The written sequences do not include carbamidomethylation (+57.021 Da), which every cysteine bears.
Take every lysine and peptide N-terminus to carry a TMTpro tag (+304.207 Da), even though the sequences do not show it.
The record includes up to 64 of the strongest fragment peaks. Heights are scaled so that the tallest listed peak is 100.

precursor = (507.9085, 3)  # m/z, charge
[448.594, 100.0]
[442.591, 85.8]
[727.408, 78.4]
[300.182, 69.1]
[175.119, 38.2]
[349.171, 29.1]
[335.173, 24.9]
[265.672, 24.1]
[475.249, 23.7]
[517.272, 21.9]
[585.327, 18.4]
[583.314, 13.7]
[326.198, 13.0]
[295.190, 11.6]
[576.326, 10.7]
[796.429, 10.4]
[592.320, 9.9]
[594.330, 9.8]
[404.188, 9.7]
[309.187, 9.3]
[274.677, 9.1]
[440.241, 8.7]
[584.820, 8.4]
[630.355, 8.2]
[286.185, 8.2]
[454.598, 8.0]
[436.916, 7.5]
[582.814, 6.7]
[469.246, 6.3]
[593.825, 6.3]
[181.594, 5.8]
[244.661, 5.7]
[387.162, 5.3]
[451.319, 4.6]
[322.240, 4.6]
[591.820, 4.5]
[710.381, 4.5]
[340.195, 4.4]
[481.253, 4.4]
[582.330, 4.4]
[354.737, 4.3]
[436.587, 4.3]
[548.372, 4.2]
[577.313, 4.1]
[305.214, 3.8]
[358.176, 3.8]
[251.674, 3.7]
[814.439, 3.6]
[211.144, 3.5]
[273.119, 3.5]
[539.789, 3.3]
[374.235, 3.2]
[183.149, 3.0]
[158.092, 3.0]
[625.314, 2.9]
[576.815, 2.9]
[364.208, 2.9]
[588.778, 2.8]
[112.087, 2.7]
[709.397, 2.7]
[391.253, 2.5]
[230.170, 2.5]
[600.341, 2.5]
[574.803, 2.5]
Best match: S(ph)RS(ph)PLLNDR
Conf.: 99%
Precursor error: -2.5 ppm
Bonds covered: 5 of 8
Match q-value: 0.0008
Precursor neutral mass: 1520.704 Da
Fragment ions:
mz,ion
175.119,y1+
404.188,y3+
517.272,y4+
630.355,y5+
727.408,y6+
364.208,y6++
158.092,y1-NH3+
273.119,y2-NH3+
387.162,y3-NH3+
709.397,y6-H2O+
710.381,y6-NH3+
796.429,y7-H3PO4+
265.672,b2-H3PO4++
349.171,b3-H3PO4++
625.314,b8-H3PO4++
475.249,prec-H3PO4+++
112.087,immonium R-NH3
305.214,intact tag

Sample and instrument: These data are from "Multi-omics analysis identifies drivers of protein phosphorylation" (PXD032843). This sample is of Mus musculus origin. The digestion used trypsin. Method used for fragmentation: HCD.